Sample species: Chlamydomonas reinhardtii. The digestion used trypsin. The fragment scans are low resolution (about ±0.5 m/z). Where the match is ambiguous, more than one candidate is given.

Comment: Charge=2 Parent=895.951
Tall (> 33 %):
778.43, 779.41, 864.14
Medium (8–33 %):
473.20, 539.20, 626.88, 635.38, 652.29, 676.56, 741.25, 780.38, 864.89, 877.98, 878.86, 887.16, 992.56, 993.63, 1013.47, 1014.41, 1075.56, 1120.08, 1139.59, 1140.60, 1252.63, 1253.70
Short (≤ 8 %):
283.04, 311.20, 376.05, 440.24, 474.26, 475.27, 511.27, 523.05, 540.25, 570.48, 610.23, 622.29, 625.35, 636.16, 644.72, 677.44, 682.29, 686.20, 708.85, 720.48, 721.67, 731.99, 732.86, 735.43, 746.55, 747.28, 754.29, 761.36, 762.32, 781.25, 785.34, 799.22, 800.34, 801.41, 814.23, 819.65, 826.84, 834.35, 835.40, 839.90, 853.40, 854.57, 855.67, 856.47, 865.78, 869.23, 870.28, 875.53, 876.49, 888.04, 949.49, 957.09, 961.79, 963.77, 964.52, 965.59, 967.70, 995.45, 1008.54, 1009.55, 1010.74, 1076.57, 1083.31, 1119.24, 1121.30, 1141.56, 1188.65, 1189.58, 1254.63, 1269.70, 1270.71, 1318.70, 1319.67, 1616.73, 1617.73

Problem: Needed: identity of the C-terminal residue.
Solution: Arginine [R].

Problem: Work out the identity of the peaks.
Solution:
m/z 473.20: y4
m/z 778.43: y7 +PAH
m/z 992.56: y9 +VD
m/z 1139.59: y10 +M[Oxidation]
m/z 1252.63: y11 +I
m/z 626.88: y11++
m/z 676.56: y12++ +V
m/z 741.25: y13++ +E
m/z 311.20: b2 +YF
m/z 440.24: b3 +E
m/z 539.20: b4 +V
m/z 652.29: b5 +I
m/z 1013.47: b8 +M[Oxidation]VD
m/z 1318.70: b11 +PAH
m/z 1616.73: b14 +NAI
m/z 761.36: y7-NH3
m/z 875.53: y8-H2O
m/z 995.45: b8-H2O
m/z 283.04: a2
m/z 511.27: a4
m/z 887.16: prec-H2O++
m/z 474.26: y4 isotope
m/z 540.25: b4 isotope
m/z 779.41: y7 isotope
m/z 1014.41: b8 isotope
m/z 1140.60: y10 isotope
m/z 1253.70: y11 isotope
m/z 1319.67: b11 isotope
m/z 1617.73: b14 isotope

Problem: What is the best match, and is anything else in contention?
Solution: YFEVIM[Oxidation]VDPAHNAIR [very strong]